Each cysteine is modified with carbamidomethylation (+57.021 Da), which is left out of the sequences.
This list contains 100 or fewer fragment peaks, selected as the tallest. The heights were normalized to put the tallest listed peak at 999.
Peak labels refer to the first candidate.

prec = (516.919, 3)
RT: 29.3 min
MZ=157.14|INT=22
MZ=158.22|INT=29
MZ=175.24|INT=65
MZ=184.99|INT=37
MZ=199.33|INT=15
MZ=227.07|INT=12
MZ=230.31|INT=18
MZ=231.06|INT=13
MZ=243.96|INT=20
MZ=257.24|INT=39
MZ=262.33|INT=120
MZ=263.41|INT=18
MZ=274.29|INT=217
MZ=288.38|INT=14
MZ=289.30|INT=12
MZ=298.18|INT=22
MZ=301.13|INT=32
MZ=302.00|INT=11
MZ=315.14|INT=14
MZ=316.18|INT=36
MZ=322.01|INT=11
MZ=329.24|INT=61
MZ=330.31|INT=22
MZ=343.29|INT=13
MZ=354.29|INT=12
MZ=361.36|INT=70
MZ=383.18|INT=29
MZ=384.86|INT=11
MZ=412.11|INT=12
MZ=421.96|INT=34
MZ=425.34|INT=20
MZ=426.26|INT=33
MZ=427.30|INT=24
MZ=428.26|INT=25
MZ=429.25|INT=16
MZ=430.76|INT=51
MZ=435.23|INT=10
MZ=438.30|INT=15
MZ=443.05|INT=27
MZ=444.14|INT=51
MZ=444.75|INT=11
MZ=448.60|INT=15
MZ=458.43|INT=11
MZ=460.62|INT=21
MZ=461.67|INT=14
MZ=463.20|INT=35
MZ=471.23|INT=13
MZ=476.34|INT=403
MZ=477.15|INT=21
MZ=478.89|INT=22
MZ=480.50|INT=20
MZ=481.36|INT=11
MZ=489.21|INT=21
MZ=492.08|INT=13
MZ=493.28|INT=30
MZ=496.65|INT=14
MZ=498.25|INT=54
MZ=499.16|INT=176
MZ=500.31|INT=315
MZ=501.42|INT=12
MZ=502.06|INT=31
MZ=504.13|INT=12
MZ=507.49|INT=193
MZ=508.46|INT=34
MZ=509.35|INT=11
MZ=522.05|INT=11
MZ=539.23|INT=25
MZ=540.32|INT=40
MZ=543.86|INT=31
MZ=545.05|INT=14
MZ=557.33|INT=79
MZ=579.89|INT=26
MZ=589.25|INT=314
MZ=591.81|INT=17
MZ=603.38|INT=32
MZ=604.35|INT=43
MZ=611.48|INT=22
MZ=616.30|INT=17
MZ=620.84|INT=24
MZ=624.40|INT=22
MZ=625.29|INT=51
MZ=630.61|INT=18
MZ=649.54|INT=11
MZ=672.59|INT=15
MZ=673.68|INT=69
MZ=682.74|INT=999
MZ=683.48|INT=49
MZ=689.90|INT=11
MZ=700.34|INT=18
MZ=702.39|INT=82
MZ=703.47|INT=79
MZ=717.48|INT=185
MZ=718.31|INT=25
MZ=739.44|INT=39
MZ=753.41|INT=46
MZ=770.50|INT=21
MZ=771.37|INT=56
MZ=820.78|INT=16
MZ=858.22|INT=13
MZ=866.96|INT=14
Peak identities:
175.24,y1
184.99,b2
543.86,y10 2+
624.40,y6
682.74,y12 2+
739.44,y13 2+
Proposed peptide: ALDYQ[Deamidated]HPVYTAGGR
Reliability: probable
Close rivals: n/a
Bond coverage: 5 of 13
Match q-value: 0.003
Residues whose order the peaks leave open: D3-Y4, Q5-V8, Y9-G13

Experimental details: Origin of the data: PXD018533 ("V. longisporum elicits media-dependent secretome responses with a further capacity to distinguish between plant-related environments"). Biological source: Verticillium longisporum. The sample: strain: Vl43; material: culture supernatant (exoproteome); medium: simulated xylem medium; time: 4 days in test medium after 4 days pre-culture. Protein cleavage by trypsin. The instrument in this experiment was LTQ Orbitrap Velos; ions were fragmented by CID. The fragment scans are low resolution (about ±0.5 m/z).